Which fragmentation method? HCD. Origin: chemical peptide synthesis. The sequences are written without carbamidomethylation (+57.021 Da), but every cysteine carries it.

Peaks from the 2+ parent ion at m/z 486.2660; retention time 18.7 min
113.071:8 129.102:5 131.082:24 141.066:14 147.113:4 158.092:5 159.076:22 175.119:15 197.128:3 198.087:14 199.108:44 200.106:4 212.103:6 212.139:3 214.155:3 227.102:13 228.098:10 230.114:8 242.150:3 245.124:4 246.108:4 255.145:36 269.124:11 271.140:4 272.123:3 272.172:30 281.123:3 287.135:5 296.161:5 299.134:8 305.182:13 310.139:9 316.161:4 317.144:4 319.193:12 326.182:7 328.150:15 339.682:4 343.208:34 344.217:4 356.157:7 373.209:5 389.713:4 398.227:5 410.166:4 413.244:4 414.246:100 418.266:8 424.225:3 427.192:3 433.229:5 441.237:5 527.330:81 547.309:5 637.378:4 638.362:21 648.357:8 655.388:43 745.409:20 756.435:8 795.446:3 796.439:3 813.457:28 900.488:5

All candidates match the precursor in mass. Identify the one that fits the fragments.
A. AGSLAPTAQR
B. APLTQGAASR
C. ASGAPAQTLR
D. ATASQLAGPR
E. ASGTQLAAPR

Answer E: ASGTQLAAPR.

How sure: firm, 99%
Annotation: a2 131.08, b2-H2O 141.07, y1-NH3 158.09, b2 159.08, y1 175.12, b3-H2O 198.09, internal-TQ-H2O 212.10, internal-QL-CO 214.16, internal-SGT-H2O 228.10, internal-TQ 230.11, internal-QL 242.15, internal-SGT 246.11, y2-NH3 255.15, internal-GTQ-H2O 269.12, y2 272.17, internal-GTQ 287.14, b4-H2O 299.13, b4 317.14, y3-NH3 326.18, y3 343.21, y8-H2O^2 398.23, y4 414.25, b5-H2O 427.19, y5 527.33, y6-NH3 638.36, y6 655.39, y7 756.44, y8-H2O 795.45, y8 813.46, y9 900.49